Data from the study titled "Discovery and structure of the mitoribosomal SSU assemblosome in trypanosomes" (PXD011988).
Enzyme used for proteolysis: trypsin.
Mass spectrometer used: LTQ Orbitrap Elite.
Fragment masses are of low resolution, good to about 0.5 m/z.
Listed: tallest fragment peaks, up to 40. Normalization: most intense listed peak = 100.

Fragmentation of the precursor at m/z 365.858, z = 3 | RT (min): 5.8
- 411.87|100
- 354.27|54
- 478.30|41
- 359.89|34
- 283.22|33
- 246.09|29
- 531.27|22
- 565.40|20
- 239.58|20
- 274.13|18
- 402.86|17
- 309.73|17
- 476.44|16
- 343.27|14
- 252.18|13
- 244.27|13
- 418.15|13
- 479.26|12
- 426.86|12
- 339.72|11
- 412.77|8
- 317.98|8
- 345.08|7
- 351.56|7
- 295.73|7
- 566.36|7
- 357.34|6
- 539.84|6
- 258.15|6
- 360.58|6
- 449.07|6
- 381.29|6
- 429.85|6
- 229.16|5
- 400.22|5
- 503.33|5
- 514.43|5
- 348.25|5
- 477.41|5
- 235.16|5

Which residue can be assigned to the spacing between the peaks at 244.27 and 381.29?
Taking the difference yields 137.02, in agreement with histidine (H), residue mass 137.06.

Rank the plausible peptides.
C(cam)LSGISPHPK
Match confidence: 0.99

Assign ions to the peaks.
244.27 → y2 +PK
381.29 → y3 +H
478.30 → y4 +P
565.40 → y5 +S
283.22 → y5²⁺
339.72 → y6²⁺ +I
411.87 → y8²⁺ +SG
274.13 → b2 +C(cam)L
418.15 → b4 +SG
531.27 → b5 +I
309.73 → b6²⁺ +S
426.86 → b8²⁺ +PH
402.86 → y8-H2O²⁺
400.22 → b4-H2O
246.09 → a2 or y7³⁺
359.89 → precursor-H2O³⁺
479.26 → y4 M+1
566.36 → y5 M+1

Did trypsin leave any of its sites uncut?
Zero missed sites.

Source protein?
Uncharacterized protein (Tb05.1P6.140, Q57ZS6), residues 407 to 416.

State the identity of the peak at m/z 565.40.
m/z 565.40 corresponds to y5, i.e. the last 5 residues (SPHPK), charge 1+.

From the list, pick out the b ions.
b2, b4, b5, b6 and b8.